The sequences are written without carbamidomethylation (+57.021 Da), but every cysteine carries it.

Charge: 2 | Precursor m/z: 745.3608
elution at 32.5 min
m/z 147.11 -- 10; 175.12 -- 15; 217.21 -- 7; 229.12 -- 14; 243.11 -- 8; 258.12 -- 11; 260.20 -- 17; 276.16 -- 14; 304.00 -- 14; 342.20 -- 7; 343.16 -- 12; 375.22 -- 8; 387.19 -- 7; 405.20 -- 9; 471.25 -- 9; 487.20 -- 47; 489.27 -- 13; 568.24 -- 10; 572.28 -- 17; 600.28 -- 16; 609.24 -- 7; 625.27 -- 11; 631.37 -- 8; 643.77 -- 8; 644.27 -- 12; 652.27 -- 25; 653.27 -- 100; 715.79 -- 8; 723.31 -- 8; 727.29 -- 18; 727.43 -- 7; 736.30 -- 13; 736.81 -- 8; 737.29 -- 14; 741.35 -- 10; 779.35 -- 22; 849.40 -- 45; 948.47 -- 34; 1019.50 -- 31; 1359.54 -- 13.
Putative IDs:
* LDNQAVTEEEVSR (prob. 99%)
Molecular formula: C60H100N18O26 | Calculated monoisotopic mass: 1488.7056 Da | Organism: Bos taurus | Precursor neutral mass: 1488.707 Da | Order not fixed by the main ion series: L1-D2, T7-S12
Peak identities:
- y1, 175.12
- y7, 849.40
- y8, 948.47
- y9, 1019.50
- b2, 229.12
- b3, 343.16

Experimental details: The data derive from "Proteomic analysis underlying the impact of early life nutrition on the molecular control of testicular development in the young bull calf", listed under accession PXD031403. Sample: Bos taurus. Sample details: material: testes parenchyma. Protein digestion was performed with trypsin. The peptide ions were fragmented by HCD; the mass spectrometer was Q Exactive.